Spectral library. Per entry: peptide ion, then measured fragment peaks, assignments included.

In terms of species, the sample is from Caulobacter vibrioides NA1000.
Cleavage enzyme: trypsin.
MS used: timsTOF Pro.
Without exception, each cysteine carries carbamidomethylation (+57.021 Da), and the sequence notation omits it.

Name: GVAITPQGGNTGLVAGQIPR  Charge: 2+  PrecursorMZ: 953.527
228.134   2 (b3)
272.171   2 (y2)
284.160   2
341.232   3
345.115   2
371.229   5 (int. TGLV)
385.250   2 (y3)
386.260   3
403.172   1
407.179   1
425.256   2
438.269   2
442.258   7 (b5)
442.316   1
459.189   1
460.187   2
537.255   2
562.770   2
570.335   2 (y5)
571.336   3
595.130   2
597.644   1
600.636   2
621.310   2
641.375   5 (y6)
642.666   2
668.377   1
669.384   2
687.324   4
694.312   2
698.633   1
700.573   2
716.560   3
724.385   2 (b8)
724.888   2
729.872   2
733.427   3
735.581   1
736.570   1
795.211   2
806.738   2
829.820   2
841.456   2
849.846   4
857.318   2
868.906   2
879.445   2
895.465   2 (b10)
906.497   3
910.558   2 (y9)
911.569   3
923.380   2
937.504   2
948.444   4
955.955   1
1007.390   2
1053.526   1 (b12)
1464.783   9
1464.789   34 (y15)
1473.702   2
1565.836   17 (y16)
1566.954   2
1889.028   8
1906.052   100 (prec)
Confidence: 99%

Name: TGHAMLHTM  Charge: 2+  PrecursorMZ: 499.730
216.614   13
256.055   12
256.167   10
295.648   9
296.123   12
296.133   34 (b3)
322.136   10
323.169   13
323.670   15
324.157   10
329.654   12
337.666   10
346.171   20
355.178   14
360.678   13
361.186   13
367.187   24
370.154   35 (y3-H2O)
374.678   18 (b7++)
375.177   29
383.189   12
384.116   11
388.162   20 (y3)
391.626   12
411.691   69 (y7-H2O++)
418.141   21
419.761   18
422.684   9
425.209   33 (b8++)
425.230   19
425.242   14
426.253   9
440.206   34 (y8-H2O++)
449.205   18 (y8++)
451.185   10
453.225   29 (int. HAML)
453.658   11
460.200   9
461.179   13
462.673   12
467.690   10
481.711   12
482.692   10
483.228   10 (y4-H2O)
490.728   44 (prec-H2O++)
516.236   9
537.255   14
583.293   11
583.312   15
585.282   11
589.331   11
611.294   76 (b6)
617.326   13
632.291   14 (y5)
685.311   23 (y6-H2O)
703.320   50 (y6)
709.352   21
721.303   13
772.271   10
822.356   35 (y7-H2O)
832.385   39
840.350   10
840.389   100 (y7)
980.446   44
Confidence: 99%